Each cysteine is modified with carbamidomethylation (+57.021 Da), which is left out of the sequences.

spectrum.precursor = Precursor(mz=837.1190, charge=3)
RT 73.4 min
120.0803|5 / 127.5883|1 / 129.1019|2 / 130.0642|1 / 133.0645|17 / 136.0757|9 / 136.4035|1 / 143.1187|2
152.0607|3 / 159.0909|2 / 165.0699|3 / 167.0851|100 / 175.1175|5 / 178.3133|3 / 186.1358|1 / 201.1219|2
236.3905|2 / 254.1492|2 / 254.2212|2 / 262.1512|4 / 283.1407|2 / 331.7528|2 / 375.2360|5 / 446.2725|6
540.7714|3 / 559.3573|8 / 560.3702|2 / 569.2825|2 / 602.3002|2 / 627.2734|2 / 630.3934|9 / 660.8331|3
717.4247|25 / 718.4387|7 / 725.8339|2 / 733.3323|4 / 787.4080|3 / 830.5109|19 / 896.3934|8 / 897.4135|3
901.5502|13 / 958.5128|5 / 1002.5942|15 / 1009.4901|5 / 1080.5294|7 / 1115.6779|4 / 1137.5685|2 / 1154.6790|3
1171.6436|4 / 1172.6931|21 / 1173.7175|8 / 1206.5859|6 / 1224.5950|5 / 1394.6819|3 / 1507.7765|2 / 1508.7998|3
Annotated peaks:
175.1175: y1+
262.1512: y2+
375.2360: y3+
446.2725: y4+
559.3573: y5+
630.3934: y6+
717.4247: y7+
830.5109: y8+
901.5502: y9+
1002.5942: y10+
1115.6779: y11+
1172.6931: y12+
602.3002: b5+
733.3323: b6+
896.3934: b7+
1009.4901: b8+
1080.5294: b9+
540.7714: b9++
569.2825: b10++
1224.5950: b11+
1394.6819: b13+
1507.7765: b14+
1154.6790: y12-H2O+
201.1219: int. SI
136.0757: immonium Y
Putative peptide: IHSTYMYLAGSIGLTALSAIAISR
Chance of being right: 99%
PTMs: none; Monoisotopic mass: 2508.3410 Da; Share of listed intensity explained: 49%; Bond coverage: 19 of 23; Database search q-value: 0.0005; Source protein: Growth hormone-inducible transmembrane protein (GHITM, Q9H3K2); Location: 124-147; Protein's organism: Homo sapiens; Observed mass: 2508.335 Da; Stretches of unproven order: I1-Y5

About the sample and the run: In terms of species, the sample is from Homo sapiens. Proteins were proteolysed with trypsin. Acquisition: HCD on Orbitrap Fusion Lumos.